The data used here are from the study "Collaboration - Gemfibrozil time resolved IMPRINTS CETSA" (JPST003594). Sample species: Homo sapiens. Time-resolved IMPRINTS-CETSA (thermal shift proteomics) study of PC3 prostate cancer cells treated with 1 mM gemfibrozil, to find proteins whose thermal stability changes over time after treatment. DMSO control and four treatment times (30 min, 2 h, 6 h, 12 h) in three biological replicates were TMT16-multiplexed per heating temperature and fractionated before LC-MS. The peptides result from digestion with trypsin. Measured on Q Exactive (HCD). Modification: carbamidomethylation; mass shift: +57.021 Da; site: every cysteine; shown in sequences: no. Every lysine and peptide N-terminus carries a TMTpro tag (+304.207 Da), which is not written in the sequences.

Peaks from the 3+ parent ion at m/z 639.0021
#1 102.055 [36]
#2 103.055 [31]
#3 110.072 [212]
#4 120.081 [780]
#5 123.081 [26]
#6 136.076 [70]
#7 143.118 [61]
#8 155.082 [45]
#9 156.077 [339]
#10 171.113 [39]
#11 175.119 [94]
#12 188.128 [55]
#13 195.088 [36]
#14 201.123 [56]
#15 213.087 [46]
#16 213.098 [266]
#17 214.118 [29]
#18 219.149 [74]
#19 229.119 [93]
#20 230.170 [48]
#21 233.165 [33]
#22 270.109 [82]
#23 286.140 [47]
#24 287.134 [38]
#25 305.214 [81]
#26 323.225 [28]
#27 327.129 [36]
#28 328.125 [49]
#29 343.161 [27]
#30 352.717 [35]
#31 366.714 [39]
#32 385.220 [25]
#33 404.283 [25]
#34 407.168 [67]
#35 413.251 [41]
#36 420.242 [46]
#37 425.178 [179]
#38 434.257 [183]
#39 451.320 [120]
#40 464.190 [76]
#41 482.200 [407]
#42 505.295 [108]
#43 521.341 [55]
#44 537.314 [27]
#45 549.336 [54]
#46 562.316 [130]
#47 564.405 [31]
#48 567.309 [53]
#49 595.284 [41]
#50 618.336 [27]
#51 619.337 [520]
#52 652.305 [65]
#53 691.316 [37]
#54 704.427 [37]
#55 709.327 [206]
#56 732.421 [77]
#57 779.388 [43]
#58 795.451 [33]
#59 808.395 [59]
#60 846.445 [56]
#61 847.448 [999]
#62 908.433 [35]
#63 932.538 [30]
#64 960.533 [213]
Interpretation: EAGGIDLFVGGIGPDGH
Match confidence: 99%
Elemental formula: C79[13C]7H132N20[15N]2O27
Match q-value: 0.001
Source protein: Glucosamine-6-phosphate deaminase 2 (GNPDA2, Q8TDQ7)
Species: Homo sapiens
Residues the ladder does not order: none
Fragment annotation: imm. E (102.055) | imm. H (110.072) | imm. F (120.081) | int(GI-28) (143.118) | int(GP) (155.082) | y1 (156.077) | int(GI) (171.113) | y2-18 (195.088) | int(ID-28) (201.123) | int(PD) (213.087) | y2 (213.098) | int(VGG) (214.118) | int(ID) (229.119) | int(GPD) (270.109) | int(GID) (286.140) | intact tag (305.214) | int(GPDG) (327.129) | y3 (328.125) | int(GGID) (343.161) | y4-18 (407.168) | y4 (425.178) | b1 (434.257) | y5-18 (464.190) | y5 (482.200) | b2 (505.295) | b3 (562.316) | y6 (595.284) | b4 (619.337) | y7 (652.305) | y8-18 (691.316) | a5 (704.427) | y8 (709.327) | b5 (732.421) | y9 (808.395) | b6 (847.448) | a7 (932.538) | b7 (960.533)